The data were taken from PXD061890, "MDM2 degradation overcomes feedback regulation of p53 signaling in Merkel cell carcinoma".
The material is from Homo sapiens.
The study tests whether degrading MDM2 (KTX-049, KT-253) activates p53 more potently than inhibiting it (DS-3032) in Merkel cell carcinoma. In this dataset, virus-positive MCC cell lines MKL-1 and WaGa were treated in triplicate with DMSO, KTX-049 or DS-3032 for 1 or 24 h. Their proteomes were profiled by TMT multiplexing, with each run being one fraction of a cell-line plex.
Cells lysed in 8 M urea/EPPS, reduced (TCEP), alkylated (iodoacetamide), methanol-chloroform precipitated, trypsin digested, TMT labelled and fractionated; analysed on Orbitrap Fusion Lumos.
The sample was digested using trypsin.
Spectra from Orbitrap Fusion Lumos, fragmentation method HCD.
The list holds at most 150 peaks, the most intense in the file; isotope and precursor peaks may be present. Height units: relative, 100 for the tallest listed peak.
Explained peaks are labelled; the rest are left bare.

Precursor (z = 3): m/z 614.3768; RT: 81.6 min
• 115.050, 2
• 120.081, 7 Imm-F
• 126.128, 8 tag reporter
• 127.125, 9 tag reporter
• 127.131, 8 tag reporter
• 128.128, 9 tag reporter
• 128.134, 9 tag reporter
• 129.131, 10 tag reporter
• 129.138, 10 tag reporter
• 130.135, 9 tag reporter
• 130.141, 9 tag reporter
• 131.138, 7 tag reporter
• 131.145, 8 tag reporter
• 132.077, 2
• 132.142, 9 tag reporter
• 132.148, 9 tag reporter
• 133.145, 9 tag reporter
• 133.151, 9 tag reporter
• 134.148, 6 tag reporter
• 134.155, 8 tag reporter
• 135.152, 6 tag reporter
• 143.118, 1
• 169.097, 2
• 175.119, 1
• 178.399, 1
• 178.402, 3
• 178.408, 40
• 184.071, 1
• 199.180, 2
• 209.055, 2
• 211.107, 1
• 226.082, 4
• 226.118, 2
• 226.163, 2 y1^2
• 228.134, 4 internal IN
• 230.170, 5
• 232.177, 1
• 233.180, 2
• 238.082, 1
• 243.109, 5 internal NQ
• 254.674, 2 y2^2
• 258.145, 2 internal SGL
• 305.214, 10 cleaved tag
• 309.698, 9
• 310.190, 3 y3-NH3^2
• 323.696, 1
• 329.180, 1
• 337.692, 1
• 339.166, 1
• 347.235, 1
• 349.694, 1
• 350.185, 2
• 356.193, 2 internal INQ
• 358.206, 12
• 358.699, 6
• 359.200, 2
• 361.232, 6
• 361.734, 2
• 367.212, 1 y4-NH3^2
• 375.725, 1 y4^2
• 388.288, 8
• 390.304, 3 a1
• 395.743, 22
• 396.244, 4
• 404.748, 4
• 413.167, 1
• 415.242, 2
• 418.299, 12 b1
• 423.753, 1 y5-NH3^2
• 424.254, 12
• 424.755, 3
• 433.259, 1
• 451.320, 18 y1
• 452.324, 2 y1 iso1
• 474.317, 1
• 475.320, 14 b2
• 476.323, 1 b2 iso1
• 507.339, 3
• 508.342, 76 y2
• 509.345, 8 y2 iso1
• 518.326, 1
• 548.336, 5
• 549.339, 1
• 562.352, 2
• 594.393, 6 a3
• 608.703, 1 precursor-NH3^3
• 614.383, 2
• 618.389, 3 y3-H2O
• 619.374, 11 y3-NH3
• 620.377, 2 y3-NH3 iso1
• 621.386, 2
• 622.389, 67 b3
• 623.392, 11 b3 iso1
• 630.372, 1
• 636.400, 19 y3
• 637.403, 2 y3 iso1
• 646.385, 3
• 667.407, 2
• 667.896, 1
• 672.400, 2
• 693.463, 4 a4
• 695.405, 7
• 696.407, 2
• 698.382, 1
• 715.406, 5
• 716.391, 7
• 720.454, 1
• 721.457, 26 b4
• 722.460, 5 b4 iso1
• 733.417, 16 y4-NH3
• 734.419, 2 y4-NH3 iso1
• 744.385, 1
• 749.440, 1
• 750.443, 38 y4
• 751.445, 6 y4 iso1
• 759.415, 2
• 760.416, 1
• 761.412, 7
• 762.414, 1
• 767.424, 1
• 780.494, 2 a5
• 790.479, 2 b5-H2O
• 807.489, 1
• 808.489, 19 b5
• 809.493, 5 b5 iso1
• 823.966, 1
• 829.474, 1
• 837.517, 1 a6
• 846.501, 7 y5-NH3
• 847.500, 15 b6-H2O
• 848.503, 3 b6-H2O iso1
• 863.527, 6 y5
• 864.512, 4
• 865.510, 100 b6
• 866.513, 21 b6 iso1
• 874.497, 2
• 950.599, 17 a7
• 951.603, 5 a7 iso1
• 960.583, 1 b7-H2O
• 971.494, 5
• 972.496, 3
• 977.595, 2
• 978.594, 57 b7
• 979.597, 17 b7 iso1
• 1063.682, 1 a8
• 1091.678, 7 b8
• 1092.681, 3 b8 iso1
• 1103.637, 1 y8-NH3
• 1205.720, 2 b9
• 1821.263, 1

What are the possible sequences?
[+304.2071]-LGFVSGLINQGK[+304.2071]
Reliability: 0.99

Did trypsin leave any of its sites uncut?
No, none.

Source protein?
V-type proton ATPase 116 kDa subunit a 2 (ATP6V0A2, Q9Y487), residues 173 to 184.

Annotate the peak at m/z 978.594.
The peak at m/z 978.594 is the ion b7, which here means the first 7 residues (LGFVSGL), charge 1+.